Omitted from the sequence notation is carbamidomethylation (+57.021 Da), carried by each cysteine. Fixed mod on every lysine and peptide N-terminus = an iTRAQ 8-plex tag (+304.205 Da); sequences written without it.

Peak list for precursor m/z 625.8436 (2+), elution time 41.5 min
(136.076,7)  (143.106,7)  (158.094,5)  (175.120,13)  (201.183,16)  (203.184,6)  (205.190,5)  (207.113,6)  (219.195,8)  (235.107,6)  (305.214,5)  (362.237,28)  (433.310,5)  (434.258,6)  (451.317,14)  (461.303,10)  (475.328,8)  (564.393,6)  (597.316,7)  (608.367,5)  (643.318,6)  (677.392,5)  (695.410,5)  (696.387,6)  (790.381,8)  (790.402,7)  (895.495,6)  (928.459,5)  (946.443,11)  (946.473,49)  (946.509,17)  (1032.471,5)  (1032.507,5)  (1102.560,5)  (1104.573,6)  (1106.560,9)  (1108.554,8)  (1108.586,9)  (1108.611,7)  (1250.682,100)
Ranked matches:
  GVFSFSFR, 99%
Modified residues: only the fixed ones | Calculated mass: 1249.6762 Da | Mass error: -2.8 ppm | Intensity explained: 43% | From protein: Pregnancy zone protein-like (PZP, A0ABI7YCX2) | Location: 520-527 | Taxon: Felis catus | Measured neutral mass: 1249.673 Da | Order taken from the database: F5-F7
Peak annotations:
175.120,y1+
643.318,y5+
790.381,y6+
362.237,b1+
461.303,b2+
608.367,b3+
695.410,b4+
158.094,y1-NH3+
677.392,b4-H2O+
433.310,a2+
1250.682,precursor+
305.214,cleaved tag

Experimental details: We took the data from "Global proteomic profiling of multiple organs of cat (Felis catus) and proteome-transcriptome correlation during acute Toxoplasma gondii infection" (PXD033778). Sampled organism(s): Felis catus. Sample conditions: time: 7 days post-infection. The proteins were cleaved with trypsin. MS used: TripleTOF 5600.